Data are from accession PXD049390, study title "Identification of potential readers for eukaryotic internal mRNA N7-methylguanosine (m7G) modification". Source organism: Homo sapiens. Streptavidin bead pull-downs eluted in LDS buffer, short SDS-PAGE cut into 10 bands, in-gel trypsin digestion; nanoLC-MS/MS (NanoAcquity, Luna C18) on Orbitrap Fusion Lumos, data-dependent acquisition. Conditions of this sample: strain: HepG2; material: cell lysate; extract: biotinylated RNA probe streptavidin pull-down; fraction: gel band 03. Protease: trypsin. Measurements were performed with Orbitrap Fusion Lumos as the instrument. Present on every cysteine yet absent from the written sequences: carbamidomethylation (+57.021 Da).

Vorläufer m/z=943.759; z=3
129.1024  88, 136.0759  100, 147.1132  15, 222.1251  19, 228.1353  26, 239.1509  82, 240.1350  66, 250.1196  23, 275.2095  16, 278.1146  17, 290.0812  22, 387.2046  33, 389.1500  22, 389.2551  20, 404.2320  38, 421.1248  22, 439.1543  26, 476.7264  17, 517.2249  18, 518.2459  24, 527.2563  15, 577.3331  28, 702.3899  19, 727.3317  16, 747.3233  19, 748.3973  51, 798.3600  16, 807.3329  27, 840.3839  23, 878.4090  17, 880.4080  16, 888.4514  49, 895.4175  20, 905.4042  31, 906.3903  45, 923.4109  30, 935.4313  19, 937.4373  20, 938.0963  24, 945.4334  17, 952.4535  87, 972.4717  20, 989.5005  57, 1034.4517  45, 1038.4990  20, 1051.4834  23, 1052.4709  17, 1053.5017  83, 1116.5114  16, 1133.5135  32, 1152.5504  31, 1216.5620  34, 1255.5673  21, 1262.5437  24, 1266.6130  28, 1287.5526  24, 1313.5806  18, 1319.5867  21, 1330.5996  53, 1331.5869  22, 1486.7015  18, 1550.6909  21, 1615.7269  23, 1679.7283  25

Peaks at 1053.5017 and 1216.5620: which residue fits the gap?
A difference of 163.0603 is observed; it matches tyrosine (Y), residue mass 163.0633.

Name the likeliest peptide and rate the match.
QKFMCEVQVEGYNYTGM(+15.99)GNSTNKK
Est. probability: 0.99

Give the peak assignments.
129.1024 → y1-H2O+
136.0759 → Y immonium
147.1132 → y1+
228.1353 → internal VQ
239.1509 → b2-H2O+
240.1350 → b2-NH3+
250.1196 → internal YN-CO
275.2095 → y2+
278.1146 → internal YN
290.0812 → internal CE
387.2046 → b3-NH3+
389.1500 → internal CEV
389.2551 → y3+
404.2320 → b3+
421.1248 → internal MCE
476.7264 → y9++
517.2249 → b8-H2O++
518.2459 → b4-NH3+
527.2563 → y10++
577.3331 → y5+
747.3233 → y13++
748.3973 → y7+
798.3600 → b13-H2O++
840.3839 → y15++
878.4090 → y8-NH3+
888.4514 → y9-CH4SO+
895.4175 → y8+
905.4042 → b7-H2O+
906.3903 → b7-NH3+
923.4109 → b7+
935.4313 → y9-NH3+
938.0963 → prec-NH3+++
945.4334 → y17-NH3++
952.4535 → y9+
989.5005 → y10-CH4SO+
1034.4517 → b8-NH3+
1051.4834 → b8+
1053.5017 → y10+
1133.5135 → b9-NH3+
1216.5620 → y11+
1262.5437 → b10-NH3+
1266.6130 → y12-CH4SO+
1313.5806 → y12-NH3+
1319.5867 → b11-NH3+
1330.5996 → y12+
1486.7015 → y14-CH4SO+
1550.6909 → y14+
1679.7283 → y15+

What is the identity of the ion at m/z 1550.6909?
The ion at m/z 1550.6909 is y14+, corresponding to the last 14 residues (GYNYTGMGNSTNKK), charge 1+.

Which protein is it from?
ATP-dependent RNA helicase A (DHX9, Q08211), residues 32 to 55.